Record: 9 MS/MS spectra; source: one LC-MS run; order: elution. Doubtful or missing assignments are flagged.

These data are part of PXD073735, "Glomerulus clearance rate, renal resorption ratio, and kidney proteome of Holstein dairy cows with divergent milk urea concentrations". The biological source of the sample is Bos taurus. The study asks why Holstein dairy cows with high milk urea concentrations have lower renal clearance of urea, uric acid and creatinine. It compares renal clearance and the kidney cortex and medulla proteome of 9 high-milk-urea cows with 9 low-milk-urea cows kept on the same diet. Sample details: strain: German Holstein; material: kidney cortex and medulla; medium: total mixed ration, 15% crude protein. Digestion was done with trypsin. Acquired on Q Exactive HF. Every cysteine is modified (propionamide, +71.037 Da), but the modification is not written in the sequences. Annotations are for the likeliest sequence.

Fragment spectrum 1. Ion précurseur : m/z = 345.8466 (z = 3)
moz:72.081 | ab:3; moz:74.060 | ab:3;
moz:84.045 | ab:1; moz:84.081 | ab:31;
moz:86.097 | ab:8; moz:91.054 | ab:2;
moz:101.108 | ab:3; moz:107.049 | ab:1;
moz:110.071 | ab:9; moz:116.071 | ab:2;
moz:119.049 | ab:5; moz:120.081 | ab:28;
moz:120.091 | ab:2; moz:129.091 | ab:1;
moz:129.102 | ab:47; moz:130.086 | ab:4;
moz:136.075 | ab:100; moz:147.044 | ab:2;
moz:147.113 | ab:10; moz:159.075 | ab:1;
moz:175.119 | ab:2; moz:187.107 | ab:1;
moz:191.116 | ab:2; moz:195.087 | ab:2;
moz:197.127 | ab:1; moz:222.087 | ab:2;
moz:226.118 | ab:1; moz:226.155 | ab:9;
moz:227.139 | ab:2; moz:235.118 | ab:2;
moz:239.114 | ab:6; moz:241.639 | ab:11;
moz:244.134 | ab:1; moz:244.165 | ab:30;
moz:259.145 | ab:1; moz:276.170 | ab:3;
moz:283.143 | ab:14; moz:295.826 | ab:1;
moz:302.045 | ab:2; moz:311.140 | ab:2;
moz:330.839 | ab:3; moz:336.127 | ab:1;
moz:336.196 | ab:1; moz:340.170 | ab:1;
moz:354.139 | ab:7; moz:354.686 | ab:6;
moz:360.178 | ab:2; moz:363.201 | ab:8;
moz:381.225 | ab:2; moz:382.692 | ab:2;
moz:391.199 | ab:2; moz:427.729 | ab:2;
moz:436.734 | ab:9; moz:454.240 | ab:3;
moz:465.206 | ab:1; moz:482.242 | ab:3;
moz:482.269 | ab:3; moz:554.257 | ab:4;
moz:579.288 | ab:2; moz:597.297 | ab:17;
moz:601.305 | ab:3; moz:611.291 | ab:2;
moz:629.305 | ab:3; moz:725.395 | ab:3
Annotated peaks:
- 147.113: y1
- 74.060: y1^2
- 244.165: y2
- 381.225: y3
- 191.116: y3^2
- 482.269: y4
- 241.639: y4^2
- 597.297: y5
- 725.395: y6
- 363.201: y6^2
- 436.734: y7^2
- 311.140: b2
- 554.257: b4
- 129.102: y1-18
- 130.086: y1-17
- 226.155: y2-18
- 227.139: y2-17
- 579.288: y5-18
- 354.686: y6-17^2
- 427.729: y7-18^2
- 283.143: a2
- 340.170: parent-17^3
- 235.118: int HP
- 239.114: int TH
- 276.170: int FK
- 336.127: int DTH-18
- 354.139: int DTH
- 391.199: int FKD
- 84.081: imm K-17
- 101.108: imm K
- 110.071: imm H
- 120.081: imm F
- 136.075: imm Y
Candidates:
- YFKDTHPK (confident, 99%)
Monoisotopic mass: 1034.5185 Da; Share of listed intensity explained: 85%; Backbone bonds with an ion: 7 of 7; Source protein: NADH-cytochrome b5 reductase 3 (CYB5R3, P07514); Measured neutral mass: 1034.518 Da

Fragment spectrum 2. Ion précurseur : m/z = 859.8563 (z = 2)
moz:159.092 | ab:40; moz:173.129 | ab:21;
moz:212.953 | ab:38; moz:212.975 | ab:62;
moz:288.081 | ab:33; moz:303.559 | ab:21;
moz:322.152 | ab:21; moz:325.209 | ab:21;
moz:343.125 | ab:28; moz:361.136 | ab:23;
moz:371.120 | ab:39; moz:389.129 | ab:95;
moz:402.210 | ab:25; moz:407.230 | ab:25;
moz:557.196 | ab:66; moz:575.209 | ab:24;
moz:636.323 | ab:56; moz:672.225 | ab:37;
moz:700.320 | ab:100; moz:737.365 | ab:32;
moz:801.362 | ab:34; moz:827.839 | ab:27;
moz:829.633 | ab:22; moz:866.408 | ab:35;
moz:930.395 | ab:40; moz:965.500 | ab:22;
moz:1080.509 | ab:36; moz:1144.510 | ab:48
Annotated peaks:
- 322.152: y2
- 700.320: y6
- 801.362: y7
- 930.395: y8
- 1144.510: y10
- 288.081: b3
- 389.129: b4
- 575.209: b5
- 402.210: y4-64
- 636.323: y6-64
- 737.365: y7-64
- 866.408: y8-64
- 1080.509: y10-64
- 371.120: b4-18
- 557.196: b5-18
- 672.225: b6-18
- 361.136: a4
- 159.092: imm W
Candidates:
- (fo)-SDGTWDVETPHGSM(ox)R (fairly confident, 90%)
Monoisotopic mass: 1717.7002 Da; Share of listed intensity explained: 73%; Backbone bonds with an ion: 7 of 14; Source protein: Dimethylglycine dehydrogenase (DMGDH, F1MDJ6); Measured neutral mass: 1717.698 Da

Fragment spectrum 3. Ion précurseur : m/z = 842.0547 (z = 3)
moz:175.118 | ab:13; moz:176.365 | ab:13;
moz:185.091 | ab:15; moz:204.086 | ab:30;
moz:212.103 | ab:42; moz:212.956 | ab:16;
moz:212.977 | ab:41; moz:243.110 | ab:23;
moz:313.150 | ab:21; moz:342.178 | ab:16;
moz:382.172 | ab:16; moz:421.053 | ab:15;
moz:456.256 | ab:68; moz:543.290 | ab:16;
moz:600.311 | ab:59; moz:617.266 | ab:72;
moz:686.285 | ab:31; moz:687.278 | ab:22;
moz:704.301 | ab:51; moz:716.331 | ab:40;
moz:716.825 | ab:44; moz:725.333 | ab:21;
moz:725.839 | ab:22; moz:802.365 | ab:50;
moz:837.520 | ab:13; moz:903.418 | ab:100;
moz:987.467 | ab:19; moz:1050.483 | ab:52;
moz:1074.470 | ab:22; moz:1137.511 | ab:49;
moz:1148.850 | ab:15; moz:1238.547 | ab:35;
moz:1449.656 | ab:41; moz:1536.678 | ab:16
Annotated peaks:
- 175.118: y1
- 456.256: y4
- 543.290: y5
- 600.311: y6
- 802.365: y8
- 903.418: y9
- 1050.483: y10
- 1137.511: y11
- 1238.547: y12
- 1449.656: y14
- 725.333: y14^2
- 1536.678: y15
- 617.266: b5
- 704.301: b6
- 987.467: b9
- 1074.470: b10
- 342.178: y3-17
- 716.331: y14-18^2
- 716.825: y14-17^2
- 212.103: b2-64
- 686.285: b6-18
- 687.278: b6-17
- 185.091: int SP
- 243.110: int QN
- 313.150: int PNT
- 725.839: y14^2 iso1
Candidates:
- M(ox)QNNLSPSVSPNTSFTSDGSPSPR isolated at M+1 (confident, 99%)
Monoisotopic mass: 2522.1343 Da; Share of listed intensity explained: 86%; Backbone bonds with an ion: 13 of 23; Source protein: 5'-3' exoribonuclease (XRN2, F1MKX7); Measured neutral mass: 2523.142 Da (M+1 peak)

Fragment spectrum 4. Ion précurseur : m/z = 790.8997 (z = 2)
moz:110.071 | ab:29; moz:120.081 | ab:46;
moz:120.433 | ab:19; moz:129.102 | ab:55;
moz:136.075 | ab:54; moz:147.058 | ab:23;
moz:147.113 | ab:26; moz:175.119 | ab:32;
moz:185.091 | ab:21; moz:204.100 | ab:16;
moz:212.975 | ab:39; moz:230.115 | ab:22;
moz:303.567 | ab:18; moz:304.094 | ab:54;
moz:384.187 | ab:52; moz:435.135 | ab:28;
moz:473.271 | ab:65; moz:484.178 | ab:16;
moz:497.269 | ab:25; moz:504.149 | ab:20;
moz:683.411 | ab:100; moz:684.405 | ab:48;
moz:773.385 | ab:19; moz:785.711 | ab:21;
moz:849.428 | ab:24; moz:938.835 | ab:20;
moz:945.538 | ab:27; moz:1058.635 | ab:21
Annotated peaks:
- 147.113: y1
- 473.271: y5
- 683.411: y7
- 945.538: y9
- 1058.635: y10
- 304.094: b2
- 435.135: b3
- 129.102: y1-18
- 504.149: b4-18
- 147.058: a1
- 230.115: int ASA
- 136.075: imm Y
Candidates:
- CEMSLYVPLPASAK isolated at M+1 (confident, 99%)
Monoisotopic mass: 1578.7786 Da; Share of listed intensity explained: 53%; Backbone bonds with an ion: 7 of 13; Source protein: TAP binding protein (TAPBP, A0AAA9SIH1); Measured neutral mass: 1579.785 Da (M+1 peak)

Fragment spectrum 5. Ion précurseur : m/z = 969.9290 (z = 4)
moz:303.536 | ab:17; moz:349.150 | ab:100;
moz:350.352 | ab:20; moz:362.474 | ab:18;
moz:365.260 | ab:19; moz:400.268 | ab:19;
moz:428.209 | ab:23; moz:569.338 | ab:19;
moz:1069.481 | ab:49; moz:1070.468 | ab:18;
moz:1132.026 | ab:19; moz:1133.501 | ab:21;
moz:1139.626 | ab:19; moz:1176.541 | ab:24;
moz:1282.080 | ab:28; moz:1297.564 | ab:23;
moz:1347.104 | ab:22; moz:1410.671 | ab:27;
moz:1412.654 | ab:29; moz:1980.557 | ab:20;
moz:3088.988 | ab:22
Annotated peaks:
- 400.268: y3
- 1297.564: y10
- 1410.671: y11
- 1132.026: y18^2
- 1347.104: y22^2
- 1176.541: y29^3
- 349.150: b3
Candidates:
- NAYLNNSNYEEGDEYFDKN(deam)LALFEEEM(ox)DTRPK isolated at M+1 (doubtful, 35%)
- NAYLN(deam)NSNYEEGDEYFDKNLALFEEEM(ox)DTRPK isolated at M+1 (doubtful, 5%)
- NAYLNNSN(deam)YEEGDEYFDKNLALFEEEM(ox)DTRPK isolated at M+1 (doubtful, 5%)
- NAYLNN(deam)SNYEEGDEYFDKNLALFEEEM(ox)DTRPK isolated at M+1 (doubtful, 5%)
Measured neutral mass: 3875.687 Da (M+1 peak)

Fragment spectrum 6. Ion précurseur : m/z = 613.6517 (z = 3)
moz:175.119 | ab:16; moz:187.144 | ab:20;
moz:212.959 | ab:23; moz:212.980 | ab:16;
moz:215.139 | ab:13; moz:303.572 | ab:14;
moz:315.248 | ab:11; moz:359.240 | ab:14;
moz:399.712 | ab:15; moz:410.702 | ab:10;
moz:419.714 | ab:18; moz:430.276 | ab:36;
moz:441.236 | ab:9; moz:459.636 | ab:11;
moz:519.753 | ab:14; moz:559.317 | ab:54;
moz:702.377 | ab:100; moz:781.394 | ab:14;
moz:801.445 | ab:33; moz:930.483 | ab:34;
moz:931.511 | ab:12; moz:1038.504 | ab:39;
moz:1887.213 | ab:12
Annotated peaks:
- 175.119: y1
- 359.240: y3
- 430.276: y4
- 559.317: y5
- 702.377: y6
- 801.445: y7
- 930.483: y8
- 781.394: b8
- 1038.504: b10
- 519.753: b10^2
- 187.144: int TL-28
- 215.139: int TL
Candidates:
- APGGHFTLQEVE(me)EALAR (fairly confident, 90%)
Monoisotopic mass: 1837.9323 Da; Share of listed intensity explained: 72%; Backbone bonds with an ion: 8 of 16; Source protein: Alanine--glyoxylate aminotransferase (AGXT, A7MBF1); Measured neutral mass: 1837.933 Da

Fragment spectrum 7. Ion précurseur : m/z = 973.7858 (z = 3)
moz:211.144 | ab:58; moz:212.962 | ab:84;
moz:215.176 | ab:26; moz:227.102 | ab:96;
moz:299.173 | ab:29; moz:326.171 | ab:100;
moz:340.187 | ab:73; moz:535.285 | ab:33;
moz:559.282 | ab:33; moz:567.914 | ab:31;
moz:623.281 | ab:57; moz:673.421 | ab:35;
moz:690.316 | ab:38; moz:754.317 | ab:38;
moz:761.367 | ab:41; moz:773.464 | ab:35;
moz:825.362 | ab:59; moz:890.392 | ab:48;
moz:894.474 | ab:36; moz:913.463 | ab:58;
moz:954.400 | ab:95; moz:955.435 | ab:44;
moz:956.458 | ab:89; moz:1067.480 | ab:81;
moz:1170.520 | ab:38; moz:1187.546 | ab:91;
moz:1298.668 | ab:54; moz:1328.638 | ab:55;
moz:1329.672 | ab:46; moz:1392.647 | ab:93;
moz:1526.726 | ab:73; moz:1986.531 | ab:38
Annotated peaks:
- 623.281: y5
- 754.317: y6
- 825.362: y7
- 954.400: y8
- 1067.480: y9
- 1392.647: y12
- 1187.546: b10
- 1526.726: b13
- 559.282: y5-64
- 211.144: b2-17
- 1170.520: b10-17
- 326.171: int PEV
- 340.187: int PLE
Candidates:
- KVYMDYNATTPLEPEVIEAMTEAM(ox)R isolated at M+1 (leaning, 65%)
- KVYMDYN(deam)ATTPLEPEVIEAMTEAM(ox)R (doubtful, 25%)
Deamidation and a 13C precursor both add about 1 Da.
Source protein: Selenocysteine lyase (SCLY, A2VDS1); Measured neutral mass: 2918.336 Da (M+1 peak)

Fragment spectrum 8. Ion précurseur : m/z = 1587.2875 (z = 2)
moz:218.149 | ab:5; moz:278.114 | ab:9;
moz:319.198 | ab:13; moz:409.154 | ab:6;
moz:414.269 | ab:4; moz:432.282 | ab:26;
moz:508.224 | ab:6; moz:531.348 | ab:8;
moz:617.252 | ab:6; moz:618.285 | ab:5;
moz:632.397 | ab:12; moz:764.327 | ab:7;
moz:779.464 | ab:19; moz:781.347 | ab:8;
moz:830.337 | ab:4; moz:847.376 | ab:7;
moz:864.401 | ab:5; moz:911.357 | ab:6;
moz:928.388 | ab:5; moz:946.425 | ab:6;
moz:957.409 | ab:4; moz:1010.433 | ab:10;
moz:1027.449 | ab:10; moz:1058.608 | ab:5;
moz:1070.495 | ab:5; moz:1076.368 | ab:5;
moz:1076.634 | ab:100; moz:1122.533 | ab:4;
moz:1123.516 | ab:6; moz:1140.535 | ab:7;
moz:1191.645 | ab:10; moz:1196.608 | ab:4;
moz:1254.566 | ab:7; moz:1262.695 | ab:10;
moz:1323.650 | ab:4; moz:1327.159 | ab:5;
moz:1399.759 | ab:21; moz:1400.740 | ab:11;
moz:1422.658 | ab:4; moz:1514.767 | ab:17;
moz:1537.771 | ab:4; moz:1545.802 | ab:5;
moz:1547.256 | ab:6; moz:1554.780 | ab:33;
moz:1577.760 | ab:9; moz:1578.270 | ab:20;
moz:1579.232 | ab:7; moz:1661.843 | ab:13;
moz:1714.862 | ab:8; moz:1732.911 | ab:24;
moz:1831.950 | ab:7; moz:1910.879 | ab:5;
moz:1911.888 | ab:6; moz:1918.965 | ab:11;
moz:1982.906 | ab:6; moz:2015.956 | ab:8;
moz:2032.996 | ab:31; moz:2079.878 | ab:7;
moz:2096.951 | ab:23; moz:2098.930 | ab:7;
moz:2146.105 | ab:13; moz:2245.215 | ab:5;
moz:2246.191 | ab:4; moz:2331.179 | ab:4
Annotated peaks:
- 218.149: y2
- 319.198: y3
- 432.282: y4
- 531.348: y5
- 632.397: y6
- 779.464: y7
- 1076.634: y10
- 1191.645: y11
- 1262.695: y12
- 1399.759: y13
- 1514.767: y14
- 1661.843: y15
- 1732.911: y16
- 1831.950: y17
- 1918.965: y18
- 2032.996: y19
- 2146.105: y20
- 2245.215: y21
- 1196.608: y22^2
- 1327.159: y24^2
- 278.114: b2
- 781.347: b6
- 928.388: b7
- 1027.449: b8
- 1140.535: b9
- 1254.566: b10
- 1910.879: b16
- 2096.951: b18
- 414.269: y4-18
- 1058.608: y10-18
- 1714.862: y16-18
- 617.252: b5-17
- 764.327: b6-17
- 911.357: b7-17
- 1010.433: b8-17
- 1122.533: b9-18
- 1123.516: b9-17
- 1422.658: b12-18
- 2079.878: b18-17
- 1554.780: parent-64^2
- 1577.760: parent-18^2
- 1578.270: parent-17^2
- 409.154: int NFM(ox)
- 508.224: int NFM(ox)V
- 1911.888: b16 iso1
Candidates:
- YNLENFM(ox)VINSVAFDHADPSIFTVLTAK isolated at M+1 (confident, 99%)
Monoisotopic mass: 3171.5587 Da; Share of listed intensity explained: 84%; Backbone bonds with an ion: 21 of 27; Source protein: Homogentisate 1,2-dioxygenase (HGD, A0A3Q1N7G4); Measured neutral mass: 3172.560 Da (M+1 peak)

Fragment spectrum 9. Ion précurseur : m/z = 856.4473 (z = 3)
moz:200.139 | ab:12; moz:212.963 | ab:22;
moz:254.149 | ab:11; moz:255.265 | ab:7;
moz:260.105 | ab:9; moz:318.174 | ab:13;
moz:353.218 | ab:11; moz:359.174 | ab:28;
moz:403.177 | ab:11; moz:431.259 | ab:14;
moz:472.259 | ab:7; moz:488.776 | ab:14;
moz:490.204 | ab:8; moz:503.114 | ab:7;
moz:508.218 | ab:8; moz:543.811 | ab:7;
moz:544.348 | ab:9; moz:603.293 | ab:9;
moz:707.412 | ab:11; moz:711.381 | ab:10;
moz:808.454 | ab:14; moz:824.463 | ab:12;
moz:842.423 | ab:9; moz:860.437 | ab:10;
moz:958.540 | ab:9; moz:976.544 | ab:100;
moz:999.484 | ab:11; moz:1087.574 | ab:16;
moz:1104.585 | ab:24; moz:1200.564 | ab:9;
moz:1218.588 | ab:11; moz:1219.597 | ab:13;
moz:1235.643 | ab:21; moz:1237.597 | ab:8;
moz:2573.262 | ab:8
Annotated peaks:
- 318.174: y3
- 431.259: y4
- 544.348: y5
- 707.412: y6
- 808.454: y7
- 976.544: y9
- 488.776: y9^2
- 1104.585: y10
- 1235.643: y11
- 508.218: b4
- 860.437: b8
- 1218.588: b11
- 958.540: y9-18
- 1087.574: y10-17
- 543.811: y10-18^2
- 403.177: b3-18
- 490.204: b4-18
- 842.423: b8-18
- 1200.564: b11-18
- 254.149: int PVG
- 260.105: int MQ
- 353.218: int PVGV
- 359.174: int LMN
- 472.259: int LMNI
- 1219.597: b11 iso1
Candidates:
- FSWSPVGVLMNIMQPATYLLNGK isolated at M+1 (confident, 98%)
Monoisotopic mass: 2565.3124 Da; Share of listed intensity explained: 79%; Backbone bonds with an ion: 11 of 22; Source protein: Alpha-aminoadipic semialdehyde synthase, mitochondrial (AASS, A8E657); Measured neutral mass: 2566.320 Da (M+1 peak)